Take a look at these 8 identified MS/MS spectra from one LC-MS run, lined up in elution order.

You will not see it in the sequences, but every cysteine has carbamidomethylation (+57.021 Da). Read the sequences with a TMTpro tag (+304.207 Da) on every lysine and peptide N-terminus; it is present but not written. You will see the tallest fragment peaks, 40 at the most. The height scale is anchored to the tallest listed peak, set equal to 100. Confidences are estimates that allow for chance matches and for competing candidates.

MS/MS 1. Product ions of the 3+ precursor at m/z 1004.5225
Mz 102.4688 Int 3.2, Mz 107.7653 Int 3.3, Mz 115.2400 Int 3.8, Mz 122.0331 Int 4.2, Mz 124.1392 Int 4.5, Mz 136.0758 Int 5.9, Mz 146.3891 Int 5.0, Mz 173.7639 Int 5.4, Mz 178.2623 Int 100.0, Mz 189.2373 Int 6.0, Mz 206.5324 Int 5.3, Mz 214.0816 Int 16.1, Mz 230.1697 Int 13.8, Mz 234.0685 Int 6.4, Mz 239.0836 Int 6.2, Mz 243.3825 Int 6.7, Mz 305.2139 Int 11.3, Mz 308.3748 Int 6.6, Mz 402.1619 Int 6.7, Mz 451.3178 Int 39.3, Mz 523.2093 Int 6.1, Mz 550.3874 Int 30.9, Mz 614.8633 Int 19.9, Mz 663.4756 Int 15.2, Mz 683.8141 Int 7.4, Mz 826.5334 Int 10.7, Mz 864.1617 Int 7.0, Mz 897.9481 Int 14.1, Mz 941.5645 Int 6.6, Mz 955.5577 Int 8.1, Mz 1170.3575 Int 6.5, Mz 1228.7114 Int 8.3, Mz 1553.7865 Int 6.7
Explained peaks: {"451.3178": "y1 +K", "550.3874": "y2 +V", "663.4756": "y3 +I", "826.5334": "y4 +Y", "941.5645": "y5 +D", "1228.7114": "b5", "614.8633": "b5++", "136.0758": "Imm-Y", "305.2139": "intact tag"}
Plausible peptides:
1. KVYNDGYDDDNYDYIVK [90%]
Mods: only the fixed ones; Elemental formula: C118[13C]21H206N24[15N]6O43; From protein: Dual specificity tyrosine-phosphorylation-regulated kinase 1A (Dyrk1a, Q61214); Order not shown by the fragments: K1-D5, G6-Y12

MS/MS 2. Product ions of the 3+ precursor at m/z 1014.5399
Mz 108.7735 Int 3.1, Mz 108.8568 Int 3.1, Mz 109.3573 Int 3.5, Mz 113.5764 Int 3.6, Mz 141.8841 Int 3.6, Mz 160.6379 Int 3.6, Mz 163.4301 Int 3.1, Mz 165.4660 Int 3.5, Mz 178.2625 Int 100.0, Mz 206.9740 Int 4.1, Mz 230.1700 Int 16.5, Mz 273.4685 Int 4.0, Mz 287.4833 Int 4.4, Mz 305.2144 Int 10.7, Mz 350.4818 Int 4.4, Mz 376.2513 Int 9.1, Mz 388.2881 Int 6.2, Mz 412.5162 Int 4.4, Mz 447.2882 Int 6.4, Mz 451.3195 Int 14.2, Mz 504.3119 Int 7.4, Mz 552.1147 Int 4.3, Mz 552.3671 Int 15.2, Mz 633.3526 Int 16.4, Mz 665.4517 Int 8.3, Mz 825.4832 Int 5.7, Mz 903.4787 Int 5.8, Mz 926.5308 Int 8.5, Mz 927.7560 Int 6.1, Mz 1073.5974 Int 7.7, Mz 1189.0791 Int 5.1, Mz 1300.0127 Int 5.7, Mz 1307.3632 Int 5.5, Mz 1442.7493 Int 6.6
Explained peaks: {"451.3195": "y1 +K", "552.3671": "y2 +T", "665.4517": "y3 +I", "825.4832": "y4 +C", "926.5308": "y5 +T", "1073.5974": "y6 +F", "376.2513": "b1 +A", "447.2882": "b2 +A", "504.3119": "b3 +G", "633.3526": "b4 +E", "903.4787": "b12++", "1189.0791": "b16++", "305.2144": "intact tag"}
Plausible peptides:
1. AAGEPIKEGDNDYFTCITK [99%]
Mods: only the fixed ones; Elemental formula: C116[13C]21H216N26[15N]6O42S; From protein: DnaJ homolog subfamily C member 2 (Dnajc2, P54103); Order not shown by the fragments: P5-D12

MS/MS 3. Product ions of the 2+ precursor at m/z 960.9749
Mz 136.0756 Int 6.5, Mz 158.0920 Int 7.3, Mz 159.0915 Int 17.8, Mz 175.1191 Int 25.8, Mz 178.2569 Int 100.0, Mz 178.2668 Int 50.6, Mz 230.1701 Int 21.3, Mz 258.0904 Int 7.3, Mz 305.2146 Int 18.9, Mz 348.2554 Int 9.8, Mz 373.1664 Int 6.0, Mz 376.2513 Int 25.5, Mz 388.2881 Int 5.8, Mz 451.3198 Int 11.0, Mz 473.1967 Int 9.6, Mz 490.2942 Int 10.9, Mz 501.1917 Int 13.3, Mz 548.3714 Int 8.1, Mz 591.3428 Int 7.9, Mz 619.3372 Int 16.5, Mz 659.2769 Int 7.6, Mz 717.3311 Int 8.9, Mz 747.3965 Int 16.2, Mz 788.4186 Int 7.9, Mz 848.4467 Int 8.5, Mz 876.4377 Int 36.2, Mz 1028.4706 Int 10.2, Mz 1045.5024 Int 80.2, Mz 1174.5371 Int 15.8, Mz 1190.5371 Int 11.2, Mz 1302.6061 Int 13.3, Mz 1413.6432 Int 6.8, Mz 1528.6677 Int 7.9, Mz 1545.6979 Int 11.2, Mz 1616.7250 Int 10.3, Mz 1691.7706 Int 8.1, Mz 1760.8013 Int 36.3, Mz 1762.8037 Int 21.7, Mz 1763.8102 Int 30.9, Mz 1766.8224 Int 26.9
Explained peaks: {"175.1191": "y1 +R", "788.4186": "y6", "1045.5024": "y8 +PC", "1174.5371": "y9 +E", "1302.6061": "y10 +Q", "1545.6979": "y12 +NE", "376.2513": "b1 +A", "490.2942": "b2 +N", "619.3372": "b3 +E", "747.3965": "b4 +Q", "876.4377": "b5 +E", "1190.5371": "b8 +PCG", "158.0920": "y1-NH3", "1028.4706": "y8-NH3", "1413.6432": "y11-H2O", "1528.6677": "y12-NH3", "348.2554": "a1", "591.3428": "a3", "848.4467": "a5", "258.0904": "internal PC", "373.1664": "internal WW", "501.1917": "internal NEQE", "159.0915": "Imm-W", "305.2146": "intact tag"}
Plausible peptides:
1. ANEQEPCGWWLAR [99%]
Mods: only the fixed ones; Elemental formula: C79[13C]7H126N22[15N]2O24S; From protein: FMR1 autosomal homolog 2 (Fxr2, A0A991EKZ2); Order not shown by the fragments: P6-C7, W9-A12

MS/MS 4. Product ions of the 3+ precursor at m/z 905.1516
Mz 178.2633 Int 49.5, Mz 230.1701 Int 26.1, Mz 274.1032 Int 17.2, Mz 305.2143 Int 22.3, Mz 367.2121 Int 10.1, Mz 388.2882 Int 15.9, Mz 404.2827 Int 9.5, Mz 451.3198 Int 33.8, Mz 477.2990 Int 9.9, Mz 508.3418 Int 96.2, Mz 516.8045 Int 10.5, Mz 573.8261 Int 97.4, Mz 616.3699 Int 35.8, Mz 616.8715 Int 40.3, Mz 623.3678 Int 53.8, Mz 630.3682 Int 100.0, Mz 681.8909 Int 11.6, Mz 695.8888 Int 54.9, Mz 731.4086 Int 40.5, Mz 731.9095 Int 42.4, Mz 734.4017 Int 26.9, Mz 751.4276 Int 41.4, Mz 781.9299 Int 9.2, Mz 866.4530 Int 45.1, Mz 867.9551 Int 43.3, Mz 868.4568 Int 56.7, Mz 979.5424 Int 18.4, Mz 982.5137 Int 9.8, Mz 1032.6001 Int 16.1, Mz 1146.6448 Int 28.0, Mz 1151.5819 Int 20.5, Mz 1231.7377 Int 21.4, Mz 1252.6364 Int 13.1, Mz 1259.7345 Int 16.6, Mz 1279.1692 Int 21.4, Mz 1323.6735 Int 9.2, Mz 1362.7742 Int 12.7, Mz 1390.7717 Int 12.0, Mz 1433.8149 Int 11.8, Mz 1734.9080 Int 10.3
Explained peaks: {"451.3198": "y1 +K", "508.3418": "y2 +G", "623.3678": "y3 +D", "751.4276": "y4 +Q", "866.4530": "y5 +D", "979.5424": "y6 +L", "1151.5819": "y8 +GD", "1252.6364": "y9 +T", "1323.6735": "y10 +A", "404.2827": "b1 +V", "1032.6001": "b6", "516.8045": "b6++", "1146.6448": "b7 +N", "573.8261": "b7++", "1259.7345": "b8 +L", "630.3682": "b8++", "1390.7717": "b9 +M", "695.8888": "b9++", "731.4086": "b10++ +A", "781.9299": "b11++ +T", "1734.9080": "b13 +GD", "867.9551": "b13++", "734.4017": "y4-NH3", "367.2121": "y4-H2O++", "1231.7377": "a8", "1362.7742": "a9", "274.1032": "internal TGD", "305.2143": "intact tag", "731.9095": "b10++ iso1", "868.4568": "b13++ iso1"}
Plausible peptides:
1. VREITENLMATGDLDQDGK [99%]
Mods: only the fixed ones; Elemental formula: C102[13C]14H195N27[15N]4O40S; From protein: Plastin-2 (Lcp1, Q61233); Order not shown by the fragments: R2-E6, G12-D13

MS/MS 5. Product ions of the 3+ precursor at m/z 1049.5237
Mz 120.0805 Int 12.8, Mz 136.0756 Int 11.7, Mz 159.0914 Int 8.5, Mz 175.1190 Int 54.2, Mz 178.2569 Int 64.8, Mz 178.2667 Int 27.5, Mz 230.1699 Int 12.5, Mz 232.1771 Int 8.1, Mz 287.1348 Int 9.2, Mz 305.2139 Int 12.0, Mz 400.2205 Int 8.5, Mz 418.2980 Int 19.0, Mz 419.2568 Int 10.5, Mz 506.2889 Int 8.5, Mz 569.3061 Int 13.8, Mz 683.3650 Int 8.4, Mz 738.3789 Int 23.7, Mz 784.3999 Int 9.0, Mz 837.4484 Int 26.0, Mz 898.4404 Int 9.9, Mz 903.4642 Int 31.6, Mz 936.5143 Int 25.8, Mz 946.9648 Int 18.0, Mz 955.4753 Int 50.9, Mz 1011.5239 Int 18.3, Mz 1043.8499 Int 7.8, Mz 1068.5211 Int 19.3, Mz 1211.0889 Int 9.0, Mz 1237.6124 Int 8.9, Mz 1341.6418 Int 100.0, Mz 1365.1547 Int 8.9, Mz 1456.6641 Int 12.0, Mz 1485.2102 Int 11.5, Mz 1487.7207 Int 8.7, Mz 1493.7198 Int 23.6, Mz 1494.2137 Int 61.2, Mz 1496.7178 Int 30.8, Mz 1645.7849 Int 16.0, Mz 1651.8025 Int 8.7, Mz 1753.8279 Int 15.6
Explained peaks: {"175.1190": "y1 +R", "784.3999": "y6", "898.4404": "y7 +N", "1011.5239": "y8 +I", "1341.6418": "y12", "1456.6641": "y13 +D", "1753.8279": "y16 +PTV", "955.4753": "y17++ +R", "419.2568": "b1 +N", "506.2889": "b2 +S", "738.3789": "b4 +MT", "837.4484": "b5 +V", "936.5143": "b6 +V", "1237.6124": "b8 +WD", "903.4642": "b13++", "1068.5211": "b17++", "287.1348": "y2-NH3", "400.2205": "y3-NH3", "946.9648": "y17-NH3++", "1043.8499": "precursor-NH3+++", "120.0805": "Imm-F", "136.0756": "Imm-Y", "159.0914": "Imm-W", "305.2139": "intact tag"}
Plausible peptides:
1. NSMTVVWDRPTVDGGSEINGYFLER [99%]
Mods: only the fixed ones; Elemental formula: C132[13C]7H213N35[15N]2O44S; From protein: Titin (Ttn, A2ASS6); Order not shown by the fragments: M3-T4, W7-D8, P10-V12, G14-E17, G20-E24

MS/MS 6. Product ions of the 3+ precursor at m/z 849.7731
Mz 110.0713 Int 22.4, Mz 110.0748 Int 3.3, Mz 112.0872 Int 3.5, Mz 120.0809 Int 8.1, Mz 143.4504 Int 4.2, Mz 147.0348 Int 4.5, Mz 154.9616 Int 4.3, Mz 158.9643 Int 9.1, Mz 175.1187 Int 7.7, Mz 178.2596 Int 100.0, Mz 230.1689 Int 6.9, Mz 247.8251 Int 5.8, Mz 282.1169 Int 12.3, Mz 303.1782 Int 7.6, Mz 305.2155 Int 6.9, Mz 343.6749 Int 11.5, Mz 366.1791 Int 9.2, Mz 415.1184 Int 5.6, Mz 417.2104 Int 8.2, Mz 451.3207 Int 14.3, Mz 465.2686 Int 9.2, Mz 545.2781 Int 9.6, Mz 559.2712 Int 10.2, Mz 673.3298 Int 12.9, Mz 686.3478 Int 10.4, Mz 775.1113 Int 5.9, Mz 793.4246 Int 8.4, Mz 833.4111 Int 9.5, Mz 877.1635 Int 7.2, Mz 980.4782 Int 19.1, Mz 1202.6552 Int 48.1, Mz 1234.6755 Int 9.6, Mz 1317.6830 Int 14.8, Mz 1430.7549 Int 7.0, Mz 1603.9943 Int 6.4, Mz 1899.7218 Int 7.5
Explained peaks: {"175.1187": "y1 +R", "303.1782": "y2 +Q", "1202.6552": "y10", "1317.6830": "y11 +D", "1430.7549": "y12 +L", "686.3478": "b3 +EHD", "343.6749": "b3++", "833.4111": "b4 +F", "417.2104": "b4++", "980.4782": "b5 +F", "559.2712": "b6++ +H", "673.3298": "b8++ +LD", "366.1791": "internal HLD", "110.0713": "Imm-H", "112.0872": "Imm-R-NH3", "120.0809": "Imm-F", "305.2155": "intact tag"}
Plausible peptides:
1. EHDFFHLDPTNVVLFEQR [90%]
Mods: only the fixed ones; Elemental formula: C111[13C]7H172N28[15N]2O33; From protein: UDP-N-acetylhexosamine pyrophosphorylase-like protein 1 (Uap1l1, Q3TW96); Order not shown by the fragments: E1-D3, P9-E16

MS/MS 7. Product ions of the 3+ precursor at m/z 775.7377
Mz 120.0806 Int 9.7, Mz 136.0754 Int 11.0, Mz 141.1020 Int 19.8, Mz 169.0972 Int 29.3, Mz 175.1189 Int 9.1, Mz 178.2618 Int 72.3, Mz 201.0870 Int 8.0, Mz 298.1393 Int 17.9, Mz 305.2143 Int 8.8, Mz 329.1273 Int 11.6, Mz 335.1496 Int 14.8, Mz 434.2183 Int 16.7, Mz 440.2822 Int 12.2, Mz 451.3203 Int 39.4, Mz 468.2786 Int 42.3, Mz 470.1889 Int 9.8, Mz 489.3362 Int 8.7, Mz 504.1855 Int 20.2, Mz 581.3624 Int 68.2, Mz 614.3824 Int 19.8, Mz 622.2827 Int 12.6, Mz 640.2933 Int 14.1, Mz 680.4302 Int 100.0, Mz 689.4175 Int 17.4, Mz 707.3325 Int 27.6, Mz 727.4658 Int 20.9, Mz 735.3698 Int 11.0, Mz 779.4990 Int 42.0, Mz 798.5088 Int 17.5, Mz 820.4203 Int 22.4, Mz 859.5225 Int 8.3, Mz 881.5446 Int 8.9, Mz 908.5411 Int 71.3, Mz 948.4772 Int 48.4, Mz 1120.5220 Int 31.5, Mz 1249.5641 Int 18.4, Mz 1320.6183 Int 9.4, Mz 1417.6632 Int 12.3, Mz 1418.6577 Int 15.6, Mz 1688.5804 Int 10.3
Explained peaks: {"175.1189": "y1 +R", "335.1496": "y2 +C", "434.2183": "y3 +V", "707.3325": "y5 +CL", "820.4203": "y6 +L", "948.4772": "y8 +GA", "1120.5220": "y10 +GD", "1249.5641": "y11 +E", "1417.6632": "y13 +PA", "468.2786": "b1 +Y", "581.3624": "b2 +L", "680.4302": "b3 +V", "779.4990": "b4 +V", "908.5411": "b5 +E", "440.2822": "a1", "141.1020": "internal PA-CO", "169.0972": "internal PA", "201.0870": "internal AE", "298.1393": "internal EPA", "470.1889": "internal PAEGD", "136.0754": "Imm-Y", "305.2143": "intact tag", "1418.6577": "y13 iso1"}
Plausible peptides:
1. YLVVEPAEGDGALCLVCR [99%]
Mods: only the fixed ones; Elemental formula: C95[13C]7H166N24[15N]2O31S2; From protein: EPM2A-interacting protein 1 (Epm2aip1, Q8VEH5); Order not shown by the fragments: P6-A7, G9-D10, G11-A12, C14-L15

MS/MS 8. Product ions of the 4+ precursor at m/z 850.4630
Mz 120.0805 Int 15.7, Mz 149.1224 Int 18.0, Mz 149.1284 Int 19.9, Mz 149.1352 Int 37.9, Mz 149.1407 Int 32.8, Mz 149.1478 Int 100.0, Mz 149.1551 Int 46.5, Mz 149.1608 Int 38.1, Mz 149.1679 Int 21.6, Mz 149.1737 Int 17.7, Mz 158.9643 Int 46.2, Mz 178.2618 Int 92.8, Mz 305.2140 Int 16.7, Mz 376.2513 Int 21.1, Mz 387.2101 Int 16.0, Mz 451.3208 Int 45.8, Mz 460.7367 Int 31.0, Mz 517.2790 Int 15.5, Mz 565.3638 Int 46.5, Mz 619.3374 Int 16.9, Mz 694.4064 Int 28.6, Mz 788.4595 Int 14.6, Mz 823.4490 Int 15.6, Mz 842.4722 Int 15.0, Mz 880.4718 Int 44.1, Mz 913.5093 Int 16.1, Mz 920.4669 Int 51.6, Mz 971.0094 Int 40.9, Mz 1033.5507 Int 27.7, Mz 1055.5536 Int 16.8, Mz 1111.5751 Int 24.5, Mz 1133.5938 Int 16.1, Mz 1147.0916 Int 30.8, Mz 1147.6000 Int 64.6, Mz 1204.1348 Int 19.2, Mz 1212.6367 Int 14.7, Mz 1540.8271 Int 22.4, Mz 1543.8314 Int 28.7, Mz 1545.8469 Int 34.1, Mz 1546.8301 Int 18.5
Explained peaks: {"451.3208": "y1 +K", "565.3638": "y2 +N", "694.4064": "y3 +E", "823.4490": "y4 +E", "880.4718": "y5 +G", "376.2513": "b1 +A", "619.3374": "b3 +QD", "920.4669": "b6 +TAE", "1033.5507": "b7 +L", "1111.5751": "b17++", "1147.0916": "b18++ +A", "120.0805": "Imm-F", "305.2140": "intact tag", "1147.6000": "b18++ iso1"}
Plausible peptides:
1. AQDTAELFFEDVRLPANALLGEENK [90%]
Mods: only the fixed ones; Elemental formula: C139[13C]14H242N34[15N]4O48; From protein: Long-chain specific acyl-CoA dehydrogenase, mitochondrial (Acadl, P51174); Order not shown by the fragments: Q2-D3, T4-E6, F8-N17

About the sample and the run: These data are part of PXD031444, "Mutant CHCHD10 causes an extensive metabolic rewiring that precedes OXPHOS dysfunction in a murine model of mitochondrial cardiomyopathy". Origin (species): Mus musculus. Sample details: material: heart. Enzyme used for proteolysis: trypsin. Instrument and fragmentation method: Orbitrap Fusion Lumos, HCD.